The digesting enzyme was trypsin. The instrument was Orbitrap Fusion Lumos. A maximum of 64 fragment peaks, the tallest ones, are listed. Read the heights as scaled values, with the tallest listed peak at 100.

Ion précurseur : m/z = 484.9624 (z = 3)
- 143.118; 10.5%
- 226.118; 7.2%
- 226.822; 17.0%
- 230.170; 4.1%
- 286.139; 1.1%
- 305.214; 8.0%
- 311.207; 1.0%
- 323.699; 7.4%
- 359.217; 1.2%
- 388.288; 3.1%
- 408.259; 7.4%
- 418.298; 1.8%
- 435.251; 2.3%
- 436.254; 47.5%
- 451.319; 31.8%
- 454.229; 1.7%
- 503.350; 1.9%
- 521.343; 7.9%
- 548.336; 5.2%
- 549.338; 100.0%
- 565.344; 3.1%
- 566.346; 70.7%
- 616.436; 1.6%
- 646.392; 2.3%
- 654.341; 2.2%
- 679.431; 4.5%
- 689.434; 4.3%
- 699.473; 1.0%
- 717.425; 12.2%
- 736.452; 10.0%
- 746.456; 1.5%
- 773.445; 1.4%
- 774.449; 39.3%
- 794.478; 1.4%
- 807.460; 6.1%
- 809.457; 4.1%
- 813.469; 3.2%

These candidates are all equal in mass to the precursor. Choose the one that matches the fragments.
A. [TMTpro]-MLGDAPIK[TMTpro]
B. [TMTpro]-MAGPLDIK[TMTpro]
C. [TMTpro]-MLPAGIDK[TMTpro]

C. For the b and y ions, the match counts are 3 for A, 4 for B and 9 for C.

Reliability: 99%
Peak annotations:
226.118: internal-PAG
286.139: internal-GID
305.214: whole tag
408.259: a1
436.254: b1
451.319: y1
454.229: internal-PAGID
521.343: a2
548.336: y2-H2O
549.338: b2
566.346: y2
646.392: b3
679.431: y3
689.434: a4
717.425: b4
736.452: y4
746.456: a5
774.449: b5